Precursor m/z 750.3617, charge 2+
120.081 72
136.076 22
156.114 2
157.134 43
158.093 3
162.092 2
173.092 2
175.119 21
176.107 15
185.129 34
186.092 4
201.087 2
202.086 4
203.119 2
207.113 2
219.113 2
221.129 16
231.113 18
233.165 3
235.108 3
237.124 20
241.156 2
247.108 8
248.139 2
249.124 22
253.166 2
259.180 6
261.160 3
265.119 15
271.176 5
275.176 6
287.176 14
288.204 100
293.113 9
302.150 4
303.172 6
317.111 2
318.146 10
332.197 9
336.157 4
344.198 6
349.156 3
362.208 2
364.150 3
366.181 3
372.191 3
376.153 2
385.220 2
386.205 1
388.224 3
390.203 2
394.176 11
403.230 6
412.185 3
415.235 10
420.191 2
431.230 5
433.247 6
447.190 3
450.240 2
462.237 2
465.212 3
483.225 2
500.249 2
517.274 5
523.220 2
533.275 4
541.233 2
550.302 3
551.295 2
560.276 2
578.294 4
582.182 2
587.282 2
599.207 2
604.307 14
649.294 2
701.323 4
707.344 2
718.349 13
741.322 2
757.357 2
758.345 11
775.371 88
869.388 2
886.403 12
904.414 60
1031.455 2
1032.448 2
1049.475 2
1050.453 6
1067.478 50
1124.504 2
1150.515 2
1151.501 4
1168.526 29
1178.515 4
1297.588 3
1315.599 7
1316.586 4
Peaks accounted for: 120.081 -> F immonium, 136.076 -> Y immonium, 157.134 -> a2, 158.093 -> y1-NH3, 175.119 -> y1, 185.129 -> b2, 221.129 -> internal-FT-CO, 231.113 -> internal-FT-H2O, 233.165 -> internal-LF-CO, 237.124 -> internal-TY-CO, 247.108 -> internal-TY-H2O, 249.124 -> internal-FT, 261.160 -> internal-LF, 265.119 -> internal-TY, 271.176 -> y2-NH3, 288.204 -> y2, 293.113 -> internal-YE, 317.111 -> internal-SND, 332.197 -> b3, 344.198 -> internal-LFT-H2O, 362.208 -> internal-LFT, 385.220 -> y3-H2O, 386.205 -> y3-NH3, 394.176 -> internal-FTY-H2O, 403.230 -> y3, 412.185 -> internal-FTY, 415.235 -> b4-H2O, 433.247 -> b4, 500.249 -> y4-NH3, 517.274 -> y4, 541.233 -> internal-FTYE, 578.294 -> b5-H2O, 587.282 -> y5-NH3, 604.307 -> y5, 649.294 -> y11-H2O(2+), 701.323 -> y6-NH3, 707.344 -> b6-H2O, 718.349 -> y6, 757.357 -> y7-H2O, 758.345 -> y7-NH3, 775.371 -> y7, 886.403 -> y8-H2O, 904.414 -> y8, 1049.475 -> y9-H2O, 1050.453 -> y9-NH3, 1067.478 -> y9, 1150.515 -> y10-H2O, 1151.501 -> y10-NH3, 1168.526 -> y10, 1297.588 -> y11-H2O, 1315.599 -> y11
Peptide call: ALFTYEGNSNDIR
Confidence: confident
Runners-up: none in contention
Modifications: none | Monoisotopic mass: 1498.7052 Da | Precursor error: +2.4 ppm | Matched intensity: 83% | Protein's organism: Homo sapiens | Stretches of unproven order: A1-L2

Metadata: Species sampled: Homo sapiens. Frag. method: HCD.